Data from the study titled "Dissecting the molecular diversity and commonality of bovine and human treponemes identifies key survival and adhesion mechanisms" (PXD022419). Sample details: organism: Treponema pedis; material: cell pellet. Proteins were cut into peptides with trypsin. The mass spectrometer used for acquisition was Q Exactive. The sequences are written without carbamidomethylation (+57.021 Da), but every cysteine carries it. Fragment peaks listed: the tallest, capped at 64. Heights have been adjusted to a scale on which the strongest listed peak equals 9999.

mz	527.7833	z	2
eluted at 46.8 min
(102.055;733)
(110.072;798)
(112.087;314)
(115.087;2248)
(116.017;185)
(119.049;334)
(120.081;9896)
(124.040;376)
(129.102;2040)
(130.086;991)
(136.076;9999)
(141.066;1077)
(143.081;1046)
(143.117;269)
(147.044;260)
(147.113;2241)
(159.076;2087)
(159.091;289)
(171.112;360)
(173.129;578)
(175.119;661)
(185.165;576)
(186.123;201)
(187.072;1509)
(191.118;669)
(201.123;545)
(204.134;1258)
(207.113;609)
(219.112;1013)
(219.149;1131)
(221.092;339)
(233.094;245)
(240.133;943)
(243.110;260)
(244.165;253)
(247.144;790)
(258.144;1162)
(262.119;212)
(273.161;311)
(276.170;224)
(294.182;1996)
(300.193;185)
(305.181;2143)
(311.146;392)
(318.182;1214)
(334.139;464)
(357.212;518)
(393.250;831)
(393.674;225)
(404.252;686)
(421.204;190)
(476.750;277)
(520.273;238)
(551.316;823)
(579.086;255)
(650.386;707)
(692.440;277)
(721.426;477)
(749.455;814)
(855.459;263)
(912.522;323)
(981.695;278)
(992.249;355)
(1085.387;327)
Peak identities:
  147.113 y1 +K
  204.134 y2 +G
  305.181 y3 +T
  404.252 y4 +V
  551.316 y5 +F
  650.386 y6 +V
  721.426 y7 +A
  187.072 b2 +GE
  334.139 b3 +F
  129.102 y1-18
  130.086 y1-17
  186.123 y2-18
  159.076 a2
  240.133 int VTG-18
  258.144 int VTG
  318.182 int FAV
  102.055 E immonium
  120.081 F immonium
What it could be:
* GEFAVFVTGK (99%)
Theoretical neutral mass: 1053.5495 Da
Precursor mass error: +2.4 ppm
Intensity explained: 47%
Backbone bonds with an ion: 8 of 9
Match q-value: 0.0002
Order taken from the database: G1-E2